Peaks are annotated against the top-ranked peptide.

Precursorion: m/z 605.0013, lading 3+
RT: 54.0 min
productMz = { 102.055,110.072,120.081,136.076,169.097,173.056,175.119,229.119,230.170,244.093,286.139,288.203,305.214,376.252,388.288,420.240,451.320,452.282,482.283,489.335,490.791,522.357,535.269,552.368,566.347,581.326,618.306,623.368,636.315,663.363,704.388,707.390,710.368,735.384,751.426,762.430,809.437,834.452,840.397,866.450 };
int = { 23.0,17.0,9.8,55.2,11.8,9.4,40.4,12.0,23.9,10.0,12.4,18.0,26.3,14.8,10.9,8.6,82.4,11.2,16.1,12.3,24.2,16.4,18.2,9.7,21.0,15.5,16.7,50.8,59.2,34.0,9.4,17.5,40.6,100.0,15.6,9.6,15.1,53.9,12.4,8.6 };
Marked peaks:
m/z 451.320: y1 +K[TMTpro]
m/z 566.347: y2 +D
m/z 623.368: y3 +G
m/z 751.426: y5 +GA
m/z 866.450: y6 +D
m/z 420.240: b1 +[TMTpro]-D
m/z 535.269: b2 +D
m/z 636.315: b3 +T
m/z 735.384: b4 +V
m/z 834.452: b5 +V
m/z 618.306: b3-H2O
m/z 707.390: a4
m/z 173.056: internal DG
m/z 229.119: internal LD
m/z 244.093: internal DGA
m/z 286.139: internal LDG
m/z 305.214: cleaved tag
Possible peptides:
* [TMTpro]-DDTVVLDGAGDK[TMTpro] - firm
Mods: a TMTpro tag on the N-terminus and a TMTpro tag on K12 | Molecular formula: C65[13C]14H131N15[15N]4O28 | Precursor error: +3.2 ppm | Explained intensity: 54% | Bond coverage: 10 of 11 | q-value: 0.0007 | Order not shown by the fragments: G8-A9

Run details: This sample is of Arabidopsis thaliana origin. Recorded for this sample: material: seedlings; medium: MS solid medium. Protease: trypsin. The instrument in this experiment was Q Exactive HF; ions were fragmented by HCD.